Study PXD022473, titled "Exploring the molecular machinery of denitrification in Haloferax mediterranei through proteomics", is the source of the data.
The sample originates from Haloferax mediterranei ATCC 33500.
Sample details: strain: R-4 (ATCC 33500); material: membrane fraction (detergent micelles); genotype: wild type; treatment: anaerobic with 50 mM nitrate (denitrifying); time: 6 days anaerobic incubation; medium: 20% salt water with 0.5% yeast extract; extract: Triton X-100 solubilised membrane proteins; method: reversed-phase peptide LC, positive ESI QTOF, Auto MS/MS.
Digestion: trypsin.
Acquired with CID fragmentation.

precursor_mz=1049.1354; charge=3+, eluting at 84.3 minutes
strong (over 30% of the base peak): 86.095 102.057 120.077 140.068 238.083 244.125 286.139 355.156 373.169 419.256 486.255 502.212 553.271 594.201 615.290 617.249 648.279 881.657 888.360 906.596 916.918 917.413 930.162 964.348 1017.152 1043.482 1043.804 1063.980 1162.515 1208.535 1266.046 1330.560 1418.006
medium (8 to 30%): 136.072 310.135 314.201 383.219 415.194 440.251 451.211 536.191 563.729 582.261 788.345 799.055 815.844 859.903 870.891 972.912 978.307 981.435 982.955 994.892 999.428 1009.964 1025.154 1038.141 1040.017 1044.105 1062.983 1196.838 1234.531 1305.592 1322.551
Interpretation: IGDSIEDGSFYENEAITAAYDHVEETGGR (0.90)
Formula: C134H197N35O53
Calculated monoisotopic mass: 3144.3796 Da
Precursor mass error: +1.5 ppm
Intensity explained: 34%
Residues whose order the peaks leave open: I1-D3, G8-F10, E14-A19, Y20-R29
Fragment annotation: 86.095 Imm-L/I; 286.139 b3; 355.156 b4-H2O; 373.169 b4; 486.255 b5; 615.290 b6; 859.903 y16++; 916.918 y17++; 917.413 y17++ M+1; 981.435 y18++; 1062.983 y19++; 1162.515 y10; 1208.535 y22++; 1266.046 y23++; 1330.560 y24++